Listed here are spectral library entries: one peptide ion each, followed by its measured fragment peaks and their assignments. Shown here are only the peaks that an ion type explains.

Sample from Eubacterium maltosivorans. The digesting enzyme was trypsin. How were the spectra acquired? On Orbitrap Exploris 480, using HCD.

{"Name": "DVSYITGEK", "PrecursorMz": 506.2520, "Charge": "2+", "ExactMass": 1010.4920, "msms": [[129.102,6,"y1-H2O+"],[136.075,9,"imm Y"],[187.107,100,"a2+"],[215.102,17,"b2+"],[223.109,6,"SY-CO internal"],[251.103,7,"SY internal"],[333.177,9,"y3+"],[434.223,22,"y4+"],[547.306,19,"y5+"],[710.370,12,"y6+"],[797.401,70,"y7+"]]}
Confidence: 99%